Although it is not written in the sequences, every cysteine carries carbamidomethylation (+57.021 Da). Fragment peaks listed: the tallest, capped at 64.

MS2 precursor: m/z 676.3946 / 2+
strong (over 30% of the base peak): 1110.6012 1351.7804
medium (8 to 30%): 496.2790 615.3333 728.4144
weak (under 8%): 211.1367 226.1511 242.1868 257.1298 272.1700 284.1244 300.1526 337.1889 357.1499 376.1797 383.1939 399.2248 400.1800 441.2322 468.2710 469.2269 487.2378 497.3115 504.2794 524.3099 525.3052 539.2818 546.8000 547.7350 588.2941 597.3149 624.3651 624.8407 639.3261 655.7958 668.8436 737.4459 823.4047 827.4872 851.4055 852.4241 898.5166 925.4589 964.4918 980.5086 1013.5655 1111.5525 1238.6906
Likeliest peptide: LKPDAVLPEELK
How sure: 0.99
Runners-up: n/a
Molecular formula: C62H106N14O19 | Monoisotopic mass: 1350.7759 Da | Precursor mass error: -0.9 ppm | Intensity explained: 87% | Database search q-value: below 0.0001 | Source protein: RNA helicase (Amuc_0452, B2UNH8) | Protein's organism: Akkermansia muciniphila | Neutral mass: 1350.775 Da | Residues the ladder does not order: P8-E10, L11-K12
What each peak is:
b2	242.1868
internal PDA	284.1244
internal PDAV	383.1939
internal DAVL	399.2248
internal LPEE	469.2269
internal PDAVL	496.2790
b5	525.3052
b10++	546.8000
y5-H2O	597.3149
y5	615.3333
b6	624.3651
y6	728.4144
b7	737.4459
y7	827.4872
y8	898.5166
y9	1013.5655
y10	1110.6012
y11	1238.6906
precursor	1351.7804

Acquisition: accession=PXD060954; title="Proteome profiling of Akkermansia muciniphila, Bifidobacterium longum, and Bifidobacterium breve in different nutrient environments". Source organism: Akkermansia muciniphila ATCC BAA-835. Conditions of this sample: strain: ATCC BAA-835; treatment: monoculture; medium: BHI base medium; material: cell pellet; time: 24 h. Protease used: trypsin. Spectrometer: timsTOF Pro.